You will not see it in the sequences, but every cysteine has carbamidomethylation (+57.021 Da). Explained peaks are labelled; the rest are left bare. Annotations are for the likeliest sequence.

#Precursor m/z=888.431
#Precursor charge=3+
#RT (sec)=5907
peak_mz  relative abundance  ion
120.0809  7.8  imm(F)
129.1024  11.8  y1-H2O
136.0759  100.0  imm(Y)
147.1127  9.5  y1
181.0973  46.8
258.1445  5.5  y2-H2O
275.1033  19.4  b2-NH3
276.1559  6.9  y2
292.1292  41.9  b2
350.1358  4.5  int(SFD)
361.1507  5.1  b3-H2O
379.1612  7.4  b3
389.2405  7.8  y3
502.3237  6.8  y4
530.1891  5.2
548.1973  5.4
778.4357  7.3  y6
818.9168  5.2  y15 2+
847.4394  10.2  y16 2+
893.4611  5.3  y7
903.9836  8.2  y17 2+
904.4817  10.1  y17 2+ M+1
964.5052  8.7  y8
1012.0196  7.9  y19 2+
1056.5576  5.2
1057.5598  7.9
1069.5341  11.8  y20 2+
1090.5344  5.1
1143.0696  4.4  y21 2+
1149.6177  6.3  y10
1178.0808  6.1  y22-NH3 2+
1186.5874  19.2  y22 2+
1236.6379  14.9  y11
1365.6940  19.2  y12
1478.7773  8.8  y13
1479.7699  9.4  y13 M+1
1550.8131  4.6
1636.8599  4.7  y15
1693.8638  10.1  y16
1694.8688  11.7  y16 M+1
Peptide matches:
1) YQSFDSELGSAIESGKADFELLEK [99%]
PTMs: none | Share of listed intensity explained: 84% | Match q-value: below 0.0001 | Protein's organism: Solanum lycopersicum | Stretches of unproven order: Y1-Q2, S6-E7, S10-A11, G15-K16, F19-E20

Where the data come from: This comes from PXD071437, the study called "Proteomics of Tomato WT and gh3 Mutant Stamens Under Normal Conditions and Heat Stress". This sample is of Solanum lycopersicum origin. Recorded for this sample: strain: Micro-Tom; material: stamens from 10 mm floral buds. The sample was digested using trypsin. The instrument was Q Exactive.